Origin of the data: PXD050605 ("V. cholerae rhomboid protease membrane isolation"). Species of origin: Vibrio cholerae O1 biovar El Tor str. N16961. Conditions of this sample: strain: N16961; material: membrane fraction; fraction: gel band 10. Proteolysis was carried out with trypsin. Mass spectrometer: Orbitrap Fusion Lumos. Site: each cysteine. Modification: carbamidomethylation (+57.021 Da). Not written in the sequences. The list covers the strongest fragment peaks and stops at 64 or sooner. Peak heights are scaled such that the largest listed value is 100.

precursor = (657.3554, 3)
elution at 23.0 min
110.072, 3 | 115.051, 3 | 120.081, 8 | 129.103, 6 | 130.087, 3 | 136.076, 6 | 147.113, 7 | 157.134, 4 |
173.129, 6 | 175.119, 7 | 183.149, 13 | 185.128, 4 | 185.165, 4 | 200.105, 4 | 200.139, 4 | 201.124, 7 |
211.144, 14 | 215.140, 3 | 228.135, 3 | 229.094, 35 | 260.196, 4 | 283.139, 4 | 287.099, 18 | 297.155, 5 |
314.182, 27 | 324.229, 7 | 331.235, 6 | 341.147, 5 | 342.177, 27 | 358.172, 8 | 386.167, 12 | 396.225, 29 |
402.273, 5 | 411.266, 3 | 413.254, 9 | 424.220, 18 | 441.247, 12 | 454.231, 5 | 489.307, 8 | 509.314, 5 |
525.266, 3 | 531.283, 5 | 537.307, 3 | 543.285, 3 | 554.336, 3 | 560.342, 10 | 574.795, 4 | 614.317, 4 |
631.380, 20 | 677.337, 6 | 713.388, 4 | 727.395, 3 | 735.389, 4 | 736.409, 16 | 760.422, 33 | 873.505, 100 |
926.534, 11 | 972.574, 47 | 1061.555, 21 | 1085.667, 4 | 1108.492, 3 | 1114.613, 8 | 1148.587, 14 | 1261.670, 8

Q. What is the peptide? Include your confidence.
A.
  DGNVIPLLSPTQHFYLR | 99%

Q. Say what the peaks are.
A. y8 (1061.555) | b3 (287.099) | y12 2+ (736.409) | y9 (1148.587) | b4 (386.167) | y10 (1261.670) | a4 (358.172) | Imm-F (120.081) | y1 (175.119) | Imm-Y (136.076) | y8 2+ (531.283) | y9 2+ (574.795) | y5 (735.389) | y12-H2O 2+ (727.395) | Imm-H (110.072)
Probable second peptide in the scan: GGNLVLEAASAALK, charge 2, m/z 657.37; its peaks: b2 (115.051) | y1 (147.113) | b3 (229.094) | y2 (260.196) | y3 (331.235) | b4 (342.177) | y4 (402.273) | b5 (441.247) | y5 (489.307) | y6 (560.342) | y7 (631.380) | y8 (760.422) | y9 (873.505) | y10 (972.574)